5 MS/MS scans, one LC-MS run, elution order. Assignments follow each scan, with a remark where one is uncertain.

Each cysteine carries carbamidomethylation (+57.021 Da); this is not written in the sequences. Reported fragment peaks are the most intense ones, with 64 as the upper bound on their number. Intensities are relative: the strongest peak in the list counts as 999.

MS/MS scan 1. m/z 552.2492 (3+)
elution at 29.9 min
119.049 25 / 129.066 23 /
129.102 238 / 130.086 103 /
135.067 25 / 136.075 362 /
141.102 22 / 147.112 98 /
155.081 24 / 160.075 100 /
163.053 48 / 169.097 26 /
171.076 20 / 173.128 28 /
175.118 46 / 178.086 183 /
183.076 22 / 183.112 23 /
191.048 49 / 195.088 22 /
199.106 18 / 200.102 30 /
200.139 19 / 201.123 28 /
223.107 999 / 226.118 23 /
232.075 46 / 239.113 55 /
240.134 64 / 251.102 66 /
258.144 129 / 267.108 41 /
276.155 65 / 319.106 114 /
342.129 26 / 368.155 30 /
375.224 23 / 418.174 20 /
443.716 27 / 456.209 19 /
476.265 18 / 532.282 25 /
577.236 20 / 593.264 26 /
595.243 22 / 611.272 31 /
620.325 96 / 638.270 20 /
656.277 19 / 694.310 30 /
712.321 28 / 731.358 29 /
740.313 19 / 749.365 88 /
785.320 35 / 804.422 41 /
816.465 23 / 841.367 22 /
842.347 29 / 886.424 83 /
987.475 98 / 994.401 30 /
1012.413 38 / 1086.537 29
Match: YSCQVMHEGSTVEK
Match confidence: probable
Bond coverage: 8 of 13
Labelled peaks: 147.112 (y(1)); 276.155 (y(2)); 375.224 (y(3)); 476.265 (y(4)); 620.325 (y(6)); 749.365 (y(7)); 886.424 (y(8)); 443.716 (y(8)^2+); 251.102 (b(2)); 129.102 (y(1)-H2O); 130.086 (y(1)-NH3); 258.144 (y(2)-H2O); 731.358 (y(7)-H2O); 223.107 (a(2)); 173.128 (internal TV-CO); 183.112 (internal TV-H2O); 201.123 (internal TV); 239.113 (internal HE-CO); 267.108 (internal HE); 136.075 (imm. Y)

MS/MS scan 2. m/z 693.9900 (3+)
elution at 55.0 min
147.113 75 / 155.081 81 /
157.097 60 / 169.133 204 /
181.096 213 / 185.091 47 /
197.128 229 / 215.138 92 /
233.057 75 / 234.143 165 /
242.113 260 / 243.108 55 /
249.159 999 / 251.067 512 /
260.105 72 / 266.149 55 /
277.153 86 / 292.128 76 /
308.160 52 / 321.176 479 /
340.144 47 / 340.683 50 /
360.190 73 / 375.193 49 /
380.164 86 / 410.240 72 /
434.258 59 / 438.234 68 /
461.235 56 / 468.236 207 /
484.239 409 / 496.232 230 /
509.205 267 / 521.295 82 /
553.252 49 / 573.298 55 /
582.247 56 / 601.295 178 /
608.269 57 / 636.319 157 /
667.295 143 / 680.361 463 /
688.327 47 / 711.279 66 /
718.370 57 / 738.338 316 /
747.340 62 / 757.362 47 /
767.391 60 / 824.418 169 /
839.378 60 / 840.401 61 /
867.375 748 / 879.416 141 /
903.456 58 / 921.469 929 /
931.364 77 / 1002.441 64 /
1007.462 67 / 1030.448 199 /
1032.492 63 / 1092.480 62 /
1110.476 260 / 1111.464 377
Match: VCVHGNAEYQPGSPVYSSK at M+1
Match confidence: probable
Bond coverage: 15 of 18
Labelled peaks: 147.113 (y(1)); 234.143 (y(2)); 321.176 (y(3)); 484.239 (y(4)); 680.361 (y(6)); 340.683 (y(6)^2+); 767.391 (y(7)); 824.418 (y(8)); 921.469 (y(9)); 461.235 (y(9)^2+); 260.105 (b(2)); 496.232 (b(4)); 553.252 (b(5)); 667.295 (b(6)); 738.338 (b(7)); 867.375 (b(8)); 1030.448 (b(9)); 375.193 (y(7)-H2O^2+); 903.456 (y(9)-H2O); 1032.492 (y(10)-NH3); 468.236 (a(4)); 839.378 (a(8)); 1002.441 (a(9)); 155.081 (internal PG); 157.097 (internal SP-CO); 169.133 (internal PV-CO); 185.091 (internal SP); 197.128 (internal PV); 242.113 (internal PGS); 243.108 (internal GNA); 292.128 (internal YQ); 360.190 (internal PVY); 380.164 (internal HGNA); 438.234 (internal PGSPV); 601.295 (internal PGSPVY)

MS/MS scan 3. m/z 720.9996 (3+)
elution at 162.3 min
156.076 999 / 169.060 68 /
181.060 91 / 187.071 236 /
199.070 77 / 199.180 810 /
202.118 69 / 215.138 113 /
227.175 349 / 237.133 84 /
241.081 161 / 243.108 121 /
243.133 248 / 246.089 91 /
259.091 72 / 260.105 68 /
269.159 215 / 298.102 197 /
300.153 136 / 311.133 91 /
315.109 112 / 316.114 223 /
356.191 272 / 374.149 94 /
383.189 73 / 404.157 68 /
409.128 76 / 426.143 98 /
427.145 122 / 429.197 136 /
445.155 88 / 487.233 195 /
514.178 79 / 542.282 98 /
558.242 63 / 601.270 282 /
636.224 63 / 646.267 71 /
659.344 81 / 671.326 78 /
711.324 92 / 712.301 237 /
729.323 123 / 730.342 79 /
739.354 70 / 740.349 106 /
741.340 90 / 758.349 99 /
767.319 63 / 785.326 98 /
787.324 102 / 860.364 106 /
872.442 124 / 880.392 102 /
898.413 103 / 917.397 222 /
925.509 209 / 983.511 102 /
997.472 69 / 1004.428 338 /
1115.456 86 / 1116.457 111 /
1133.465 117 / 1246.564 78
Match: LLEGEESR[Deamidated]LESGMQNMSIH
Match confidence: confident
Bond coverage: 15 of 18
Labelled peaks: 156.076 (y(1)); 269.159 (y(2)); 356.191 (y(3)); 487.233 (y(4)); 601.270 (y(5)); 729.323 (y(6)); 860.364 (y(7)); 917.397 (y(8)); 1004.428 (y(9)); 1133.465 (y(10)); 1246.564 (y(11)); 227.175 (b(2)); 542.282 (b(5)); 671.326 (b(6)); 758.349 (b(7)); 711.324 (y(6)-H2O); 712.301 (y(6)-NH3); 1115.456 (y(10)-H2O); 1116.457 (y(10)-NH3); 558.242 (y(10)-H2O^2+); 740.349 (b(7)-H2O); 898.413 (b(8)-NH3); 199.180 (a(2)); 169.060 (internal EG-H2O); 187.071 (internal EG); 215.138 (internal LE-CO); 241.081 (internal EE-H2O); 243.108 (internal QN); 243.133 (internal LE); 246.089 (internal NM); 259.091 (internal EE); 260.105 (internal MQ); 298.102 (internal EGE-H2O); 300.153 (internal LEG); 316.114 (internal EGE); 374.149 (internal MQN); 404.157 (internal SGMQ); 429.197 (internal LEGE); 445.155 (internal EGEE)

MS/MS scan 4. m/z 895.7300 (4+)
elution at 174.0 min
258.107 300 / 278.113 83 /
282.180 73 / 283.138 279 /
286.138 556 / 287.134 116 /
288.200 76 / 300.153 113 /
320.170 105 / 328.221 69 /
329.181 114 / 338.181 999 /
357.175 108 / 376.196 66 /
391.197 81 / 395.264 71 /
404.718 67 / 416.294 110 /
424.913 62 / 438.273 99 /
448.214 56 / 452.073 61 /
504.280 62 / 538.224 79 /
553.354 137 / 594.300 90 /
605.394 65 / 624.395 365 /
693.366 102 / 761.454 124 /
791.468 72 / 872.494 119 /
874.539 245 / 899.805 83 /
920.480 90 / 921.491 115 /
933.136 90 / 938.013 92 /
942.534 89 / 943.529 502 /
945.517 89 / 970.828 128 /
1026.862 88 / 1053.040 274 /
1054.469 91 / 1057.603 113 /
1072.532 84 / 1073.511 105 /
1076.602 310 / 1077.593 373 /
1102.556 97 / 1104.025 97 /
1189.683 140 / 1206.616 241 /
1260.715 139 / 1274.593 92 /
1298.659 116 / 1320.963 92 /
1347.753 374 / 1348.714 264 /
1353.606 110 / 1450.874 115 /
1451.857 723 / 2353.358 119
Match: GKKVADALTNAVAHVDDMPN[Deamidated]ALSALSDLHAHKLR
Match confidence: likely
Runners-up: GKKVADALTNAVAHVDDMPNALSALSDLHAHKLR at M+1 - unlikely
Labelled peaks, taking the likeliest candidate: 288.200 (y(2)); 416.294 (y(3)); 553.354 (y(4)); 624.395 (y(5)); 761.454 (y(6)); 874.539 (y(7)); 1076.602 (y(9)); 1189.683 (y(10)); 1260.715 (y(11)); 1347.753 (y(12)); 872.494 (y(16)^2+); 938.013 (y(17)^2+); 1053.040 (y(19)^2+); 1102.556 (y(20)^2+); 1206.616 (y(22)^2+); 933.136 (y(26)^3+); 970.828 (y(27)^3+); 258.107 (internal ADA); 286.138 (internal VAD); 287.134 (internal TNA); 329.181 (internal LTN); 357.175 (internal VADA)

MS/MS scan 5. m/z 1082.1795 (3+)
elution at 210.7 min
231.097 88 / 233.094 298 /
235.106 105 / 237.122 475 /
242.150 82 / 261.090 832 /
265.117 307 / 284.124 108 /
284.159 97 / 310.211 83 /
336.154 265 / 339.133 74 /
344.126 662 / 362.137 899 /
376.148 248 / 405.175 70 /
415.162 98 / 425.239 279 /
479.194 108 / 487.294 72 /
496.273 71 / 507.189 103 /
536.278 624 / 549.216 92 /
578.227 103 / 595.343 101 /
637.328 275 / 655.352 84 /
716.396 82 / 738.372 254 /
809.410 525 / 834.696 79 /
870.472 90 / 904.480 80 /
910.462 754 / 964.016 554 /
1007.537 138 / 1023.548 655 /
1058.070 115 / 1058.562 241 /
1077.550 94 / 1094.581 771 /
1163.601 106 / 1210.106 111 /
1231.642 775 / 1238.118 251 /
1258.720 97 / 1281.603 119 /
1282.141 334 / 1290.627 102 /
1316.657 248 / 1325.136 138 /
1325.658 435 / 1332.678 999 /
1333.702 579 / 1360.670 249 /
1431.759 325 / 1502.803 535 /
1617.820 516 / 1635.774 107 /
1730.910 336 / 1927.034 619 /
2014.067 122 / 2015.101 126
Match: [Acetyl]-ETYCSSGSTDTSPVIDAVTHALTATTPYTR
Match confidence: probable
Bond coverage: 18 of 29
Labelled peaks: 536.278 (y(4)); 637.328 (y(5)); 738.372 (y(6)); 809.410 (y(7)); 910.462 (y(8)); 1023.548 (y(9)); 1094.581 (y(10)); 1231.642 (y(11)); 1332.678 (y(12)); 1431.759 (y(13)); 716.396 (y(13)^2+); 1502.803 (y(14)); 1617.820 (y(15)); 1730.910 (y(16)); 1927.034 (y(18)); 964.016 (y(18)^2+); 2014.067 (y(19)); 1007.537 (y(19)^2+); 1058.070 (y(20)^2+); 1238.118 (y(24)^2+); 1325.136 (y(26)^2+); 1077.550 (y(10)-NH3); 1316.657 (y(26)-NH3^2+); 237.122 (internal TY-CO); 265.117 (internal TY); 284.159 (internal SPV); 310.211 (internal PVI); 425.239 (internal PVID); 496.273 (internal PVIDA); 595.343 (internal PVIDAV)

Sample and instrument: The sample was taken from Homo sapiens. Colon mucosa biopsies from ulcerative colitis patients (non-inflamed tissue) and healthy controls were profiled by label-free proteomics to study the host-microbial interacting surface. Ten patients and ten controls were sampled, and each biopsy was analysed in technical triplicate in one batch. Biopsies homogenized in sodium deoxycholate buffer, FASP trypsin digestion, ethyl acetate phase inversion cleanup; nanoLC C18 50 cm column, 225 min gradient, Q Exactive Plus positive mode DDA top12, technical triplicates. Conditions of this sample: material: colon mucosa biopsy (sigmoid); clinical group: ulcerative colitis (non-inflamed tissue); method: nanoLC C18, Q Exactive Plus, positive DDA, label-free. The data were collected using HCD fragmentation.